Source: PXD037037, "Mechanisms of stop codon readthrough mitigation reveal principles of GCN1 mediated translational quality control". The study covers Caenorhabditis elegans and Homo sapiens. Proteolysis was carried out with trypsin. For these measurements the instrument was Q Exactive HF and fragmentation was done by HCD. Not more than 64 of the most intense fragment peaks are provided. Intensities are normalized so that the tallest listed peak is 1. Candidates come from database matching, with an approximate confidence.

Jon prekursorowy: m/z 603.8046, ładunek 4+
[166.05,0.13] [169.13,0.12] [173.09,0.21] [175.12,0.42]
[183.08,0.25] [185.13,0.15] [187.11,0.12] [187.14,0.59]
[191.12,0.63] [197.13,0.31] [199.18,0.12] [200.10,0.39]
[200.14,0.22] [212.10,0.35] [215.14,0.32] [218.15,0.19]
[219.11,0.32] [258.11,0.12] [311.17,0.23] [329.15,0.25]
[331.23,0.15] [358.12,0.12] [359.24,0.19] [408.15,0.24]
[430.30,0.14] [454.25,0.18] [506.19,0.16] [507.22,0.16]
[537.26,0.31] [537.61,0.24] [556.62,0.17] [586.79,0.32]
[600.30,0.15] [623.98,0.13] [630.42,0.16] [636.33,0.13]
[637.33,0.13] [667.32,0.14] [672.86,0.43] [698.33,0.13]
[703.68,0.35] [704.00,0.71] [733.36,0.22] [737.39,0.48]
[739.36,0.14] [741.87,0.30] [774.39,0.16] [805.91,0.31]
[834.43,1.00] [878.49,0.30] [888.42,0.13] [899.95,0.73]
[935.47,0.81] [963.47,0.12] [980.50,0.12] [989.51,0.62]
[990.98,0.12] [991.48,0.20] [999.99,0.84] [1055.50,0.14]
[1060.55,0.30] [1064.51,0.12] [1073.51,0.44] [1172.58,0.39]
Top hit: LTAQEAMGHEYFRPVVEAHAR
Certainty: 99%
Not ruled out: none
Theoretical neutral mass: 2411.1804 Da; Mass error: +3.7 ppm; Backbone bonds with an ion: 11 of 20; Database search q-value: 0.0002; Protein: Casein kinase II subunit alpha (kin-3, P18334); Protein's organism: Caenorhabditis elegans; Precursor neutral mass: 2411.189 Da; Stretches of unproven order: L1-T2, A3-Q4, Y11-R13, P14-E17, A18-A20
Identified fragments:
[166.05,0.13][n/a] [169.13,0.12][n/a] [173.09,0.21][int(TA)] [175.12,0.42][y1]
[183.08,0.25][n/a] [185.13,0.15][n/a] [187.11,0.12][n/a] [187.14,0.59][a2]
[191.12,0.63][n/a] [197.13,0.31][b2-H2O] [199.18,0.12][n/a] [200.10,0.39][int(AQ)]
[200.14,0.22][n/a] [212.10,0.35][n/a] [215.14,0.32][b2] [218.15,0.19][n/a]
[219.11,0.32][n/a] [258.11,0.12][int(QE)] [311.17,0.23][n/a] [329.15,0.25][int(AQE)]
[331.23,0.15][n/a] [358.12,0.12][n/a] [359.24,0.19][n/a] [408.15,0.24][n/a]
[430.30,0.14][n/a] [454.25,0.18][y4] [506.19,0.16][n/a] [507.22,0.16][n/a]
[537.26,0.31][n/a] [537.61,0.24][y13³⁺] [556.62,0.17][y14³⁺] [586.79,0.32][n/a]
[600.30,0.15][y15³⁺] [623.98,0.13][y16³⁺] [630.42,0.16][n/a] [636.33,0.13][n/a]
[637.33,0.13][n/a] [667.32,0.14][n/a] [672.86,0.43][y11²⁺] [698.33,0.13][n/a]
[703.68,0.35][n/a] [704.00,0.71][n/a] [733.36,0.22][y19³⁺] [737.39,0.48][y12²⁺]
[739.36,0.14][n/a] [741.87,0.30][n/a] [774.39,0.16][n/a] [805.91,0.31][y13²⁺]
[834.43,1.00][y14²⁺] [878.49,0.30][y8] [888.42,0.13][n/a] [899.95,0.73][y15²⁺]
[935.47,0.81][y16²⁺] [963.47,0.12][n/a] [980.50,0.12][n/a] [989.51,0.62][n/a]
[990.98,0.12][y17-H2O²⁺] [991.48,0.20][y17-NH3²⁺] [999.99,0.84][y17²⁺] [1055.50,0.14][y18-NH3²⁺]
[1060.55,0.30][n/a] [1064.51,0.12][n/a] [1073.51,0.44][n/a] [1172.58,0.39][n/a]
Another precursor seems to contribute: FADDESIVIAK, charge 2, m/z 604.32; its peaks: y2 218.15, b2 219.11, y3 331.23, y4 430.30, y6 630.42, y9 989.51, y10 1060.55